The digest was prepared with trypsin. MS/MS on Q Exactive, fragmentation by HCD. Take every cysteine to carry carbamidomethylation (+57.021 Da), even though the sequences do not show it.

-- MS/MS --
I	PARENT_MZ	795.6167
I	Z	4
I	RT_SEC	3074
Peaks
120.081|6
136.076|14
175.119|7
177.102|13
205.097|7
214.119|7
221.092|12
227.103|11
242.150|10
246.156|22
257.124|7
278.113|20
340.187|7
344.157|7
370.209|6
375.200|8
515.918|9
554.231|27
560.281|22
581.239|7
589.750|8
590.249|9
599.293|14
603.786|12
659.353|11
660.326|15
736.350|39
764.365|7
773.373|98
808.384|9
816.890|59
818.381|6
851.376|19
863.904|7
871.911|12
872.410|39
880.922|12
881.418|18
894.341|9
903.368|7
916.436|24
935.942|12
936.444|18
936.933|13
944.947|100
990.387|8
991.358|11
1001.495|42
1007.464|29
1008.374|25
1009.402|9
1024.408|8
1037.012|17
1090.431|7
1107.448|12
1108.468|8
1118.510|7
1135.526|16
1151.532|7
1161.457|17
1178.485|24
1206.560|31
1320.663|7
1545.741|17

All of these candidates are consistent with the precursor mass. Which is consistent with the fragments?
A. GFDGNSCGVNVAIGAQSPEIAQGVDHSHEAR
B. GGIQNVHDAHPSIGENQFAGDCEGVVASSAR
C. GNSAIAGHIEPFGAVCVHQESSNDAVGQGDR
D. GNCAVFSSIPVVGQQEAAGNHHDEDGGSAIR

A

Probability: 99%
Fragment annotation:
120.081	imm F
175.119	y1
177.102	a2
205.097	b2
214.119	VN internal
227.103	PE internal
242.150	AIG internal
246.156	y2
257.124	GAQ internal
340.187	PEI internal
344.157	GAQS internal
370.209	GVNV internal
375.200	y3
515.918	y14³⁺
599.293	y5
603.786	y11²⁺
660.326	y12²⁺
736.350	y6
764.365	y14-H2O²⁺
773.373	y14²⁺
808.384	y15-NH3²⁺
816.890	y15²⁺
851.376	y7
871.911	y16-H2O²⁺
872.410	y16-NH3²⁺
880.922	y16²⁺
881.418	y16²⁺ iso1
894.341	b9
916.436	y17²⁺
935.942	y18-H2O²⁺
936.444	y18-NH3²⁺
944.947	y18²⁺
991.358	b10-NH3
1001.495	y19²⁺
1007.464	y9
1008.374	b10
1037.012	y20²⁺
1090.431	b11-NH3
1107.448	b11
1118.510	y10-NH3
1135.526	y10
1161.457	b12-NH3
1178.485	b12
1206.560	y11
1545.741	y14